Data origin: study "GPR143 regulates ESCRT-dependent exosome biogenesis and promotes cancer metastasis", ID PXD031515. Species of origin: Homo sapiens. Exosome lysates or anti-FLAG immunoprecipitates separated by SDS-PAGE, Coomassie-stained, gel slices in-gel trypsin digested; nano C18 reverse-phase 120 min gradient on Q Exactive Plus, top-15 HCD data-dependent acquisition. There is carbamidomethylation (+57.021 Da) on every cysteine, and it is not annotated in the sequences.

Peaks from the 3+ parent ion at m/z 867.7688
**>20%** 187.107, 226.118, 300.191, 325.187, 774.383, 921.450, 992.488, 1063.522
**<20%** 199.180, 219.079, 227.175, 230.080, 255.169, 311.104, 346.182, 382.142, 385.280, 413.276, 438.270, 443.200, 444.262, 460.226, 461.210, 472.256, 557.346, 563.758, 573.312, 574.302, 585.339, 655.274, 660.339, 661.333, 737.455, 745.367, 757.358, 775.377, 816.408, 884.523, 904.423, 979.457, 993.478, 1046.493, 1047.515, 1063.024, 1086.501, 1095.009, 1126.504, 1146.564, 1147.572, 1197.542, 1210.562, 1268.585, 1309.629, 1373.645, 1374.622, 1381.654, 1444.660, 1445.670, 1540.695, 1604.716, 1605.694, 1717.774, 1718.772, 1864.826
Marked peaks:
  187.107 b2
  199.180 internal-IL-CO
  219.079 internal-M[+15.9949]A
  226.118 internal-PQ
  227.175 internal-IL
  300.191 b3
  311.104 internal-YM[+15.9949]
  325.187 internal-PQV
  346.182 y3
  382.142 internal-AYM[+15.9949]
  385.280 a4
  413.276 b4
  438.270 internal-LPQV
  443.200 y4-NH3
  460.226 y4
  472.256 internal-PQVF
  573.312 y5
  585.339 internal-PQVFL
  660.339 y6
  661.333 y6 isotope
  737.455 b7
  745.367 internal-PQVFLC
  757.358 y7-NH3
  774.383 y7
  775.377 y7 isotope
  884.523 b8
  904.423 y8-NH3
  921.450 y8
  992.488 y9
  993.478 y9 isotope
  1046.493 y18 2+
  1063.024 y19-CH4SO 2+
  1063.522 y10
  1086.501 y19-NH3 2+
  1095.009 y19 2+
  1146.564 y11-CH4SO
  1147.572 y11-CH4SO isotope
  1210.562 y11
  1309.629 y12-CH4SO
  1444.660 y13
  1445.670 y13 isotope
  1540.695 y14-CH4SO
  1717.774 y15
  1718.772 y15 isotope
  1864.826 y16
Possible sequences:
1. SVILPQVFLCAYM[+15.9949]AAFNSINGNR: firm, 99%
Modified residues: oxidation on M13
Formula: C116H181N31O33S2
Calculated mass: 2600.2880 Da
Precursor error: -1.3 ppm
Matched intensity: 85%
Protein: Sideroflexin-4 (SFXN4, Q6P4A7)
Position in protein: 133-155
Taxon: Homo sapiens
Measured neutral mass: 2600.285 Da